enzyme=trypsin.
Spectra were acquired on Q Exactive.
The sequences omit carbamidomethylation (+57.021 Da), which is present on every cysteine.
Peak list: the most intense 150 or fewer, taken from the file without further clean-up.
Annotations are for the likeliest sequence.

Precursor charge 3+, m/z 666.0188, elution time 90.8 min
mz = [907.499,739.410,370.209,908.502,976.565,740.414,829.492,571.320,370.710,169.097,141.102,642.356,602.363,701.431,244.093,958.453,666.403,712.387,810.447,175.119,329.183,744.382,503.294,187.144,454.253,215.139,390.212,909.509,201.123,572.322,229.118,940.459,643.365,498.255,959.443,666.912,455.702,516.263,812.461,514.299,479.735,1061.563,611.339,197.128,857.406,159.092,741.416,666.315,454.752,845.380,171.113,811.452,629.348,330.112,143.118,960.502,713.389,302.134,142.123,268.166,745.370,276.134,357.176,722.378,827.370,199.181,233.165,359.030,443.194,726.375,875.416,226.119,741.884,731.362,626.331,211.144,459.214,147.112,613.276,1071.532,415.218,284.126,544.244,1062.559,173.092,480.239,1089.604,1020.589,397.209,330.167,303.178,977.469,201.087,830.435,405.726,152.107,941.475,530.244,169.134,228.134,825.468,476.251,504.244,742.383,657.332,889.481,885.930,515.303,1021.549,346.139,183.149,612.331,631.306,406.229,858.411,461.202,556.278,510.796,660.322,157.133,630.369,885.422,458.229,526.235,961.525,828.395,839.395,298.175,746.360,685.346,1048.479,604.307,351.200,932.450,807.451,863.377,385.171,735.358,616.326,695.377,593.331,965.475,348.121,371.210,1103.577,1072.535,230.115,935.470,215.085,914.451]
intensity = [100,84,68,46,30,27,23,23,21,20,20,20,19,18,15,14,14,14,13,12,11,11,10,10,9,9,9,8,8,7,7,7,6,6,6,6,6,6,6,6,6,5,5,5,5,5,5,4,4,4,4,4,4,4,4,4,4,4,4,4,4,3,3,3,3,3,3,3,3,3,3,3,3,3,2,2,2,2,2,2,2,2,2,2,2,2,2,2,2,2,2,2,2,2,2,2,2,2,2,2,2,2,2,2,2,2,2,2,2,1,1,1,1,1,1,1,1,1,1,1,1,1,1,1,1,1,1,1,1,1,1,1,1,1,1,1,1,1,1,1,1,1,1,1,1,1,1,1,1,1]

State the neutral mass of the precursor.
It comes to 1995.035 Da, via (m/z − 1.00728) × 3.

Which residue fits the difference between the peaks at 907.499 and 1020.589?
Subtraction gives 113.090, which matches the residue mass of leucine or isoleucine (L/I) (113.084).

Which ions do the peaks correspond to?
y1	175.119
y4	514.299
y5	571.320
y6	642.356
y7	739.410
y7^2	370.209
y8	810.447
y8^2	405.726
y9	907.499
y9^2	454.253
y10	1020.589
y10^2	510.796
b2	215.139
b4	415.218
b5	516.263
b6	629.348
b7	744.382
b8	875.416
y7-17	722.378
y9-18	889.481
b2-18	197.128
b3-18	268.166
b4-18	397.209
b5-18	498.255
b6-18	611.339
b8-18	857.406
b9-18	958.453
b10-18	1071.532
a2	187.144
internal PA-28	141.102
internal PA	169.097
internal TA	173.092
internal LP-28	183.149
internal AE	201.087
internal LD-28	201.123
internal LP	211.144
internal PAG	226.119
internal LD	229.118
internal TAE-18	284.126
internal TAE	302.134
internal DMT-18	330.112
internal TLD	330.167
internal DMT	348.121
y7^2 M+1	370.710
y7^2 M+2	371.210
y8^2 M+1	406.229
y9^2 M+1	454.752
y4 M+1	515.303
y5 M+1	572.322
y6 M+1	643.365
y7 M+1	740.414
y7 M+2	741.416
y8 M+1	811.452
b8-18 M+1	858.411
y9 M+1	908.502
y9 M+2	909.509
b10-18 M+1	1072.535

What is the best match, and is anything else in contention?
LTAETLDMTLPAPAGPLER [99%]
Probable co-eluting peptide: AGDIFQVVLSQR/2 at m/z 666.87, with b3 244.093, y2 303.178, b4 357.176, y3 390.212, y4 503.294, b5 504.244, y5 602.363, y6 701.431, y7 829.492